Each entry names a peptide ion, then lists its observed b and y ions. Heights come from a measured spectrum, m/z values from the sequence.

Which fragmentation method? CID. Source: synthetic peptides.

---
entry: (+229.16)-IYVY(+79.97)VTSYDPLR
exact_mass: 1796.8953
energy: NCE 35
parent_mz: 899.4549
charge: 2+
m_z: [343.254,375.693,385.256,500.283,506.318,597.266,605.386,646.800,663.346,728.331,750.378,848.416,851.426,947.484,950.494,1048.532,1135.564,1193.524,1292.592,1298.627,1413.654,1455.656,1623.791]
height: [190,10,760,50,160,40,120,20,50,30,110,180,640,120,60,70,30,100,130,30,1000,290,50]
assignment: ["b1+","y6++","y3+","y4+","b2+","y9++","b3+","y10++","y5+","y11++","y6+","b4+","y7+","b5+","y8+","b6+","b7+","y9+","y10+","b8+","b9+","y11+","b11+"]

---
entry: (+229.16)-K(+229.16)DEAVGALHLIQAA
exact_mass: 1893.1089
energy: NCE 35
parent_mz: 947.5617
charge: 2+
m_z: [565.335,587.428,621.877,652.378,690.406,702.455,746.948,765.462,803.490,831.498,836.499,867.519,893.520,902.535,1001.603,1058.625,1063.626,1129.662,1192.668,1242.746,1307.695,1379.805,1492.889]
height: [140,30,320,50,720,160,1000,20,530,40,20,940,80,530,100,40,20,110,40,270,20,40,10]
assignment: ["b7++","b1+","b8++","y6+","b9++","b2+","b10++","y7+","b11++","b3+","y8+","b12++","y9+","b4+","b5+","b6+","y11+","b7+","y12+","b8+","y13+","b9+","b10+"]

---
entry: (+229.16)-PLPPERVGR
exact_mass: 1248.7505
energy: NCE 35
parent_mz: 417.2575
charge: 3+
m_z: [175.119,232.140,244.159,308.680,327.223,331.209,357.206,405.733,440.307,460.282,462.275,487.310,509.816,537.360,538.327,616.353,713.405,763.455,810.458]
height: [130,60,350,30,60,190,60,760,1000,160,90,60,40,40,220,40,60,110,90]
assignment: ["y1+","y2+","y4++","y5++","b1+","y3+","y6++","y7++","b2+","b6++","y8++","y4+","b7++","b3+","b8++","y5+","y6+","b5+","y7+"]

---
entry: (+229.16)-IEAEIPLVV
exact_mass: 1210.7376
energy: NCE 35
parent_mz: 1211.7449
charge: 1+
m_z: [343.254,472.297,543.334,672.377,785.461,882.513,995.597,1094.666]
height: [10,140,130,870,1000,60,290,670]
assignment: ["b1+","b2+","b3+","b4+","b5+","b6+","b7+","b8+"]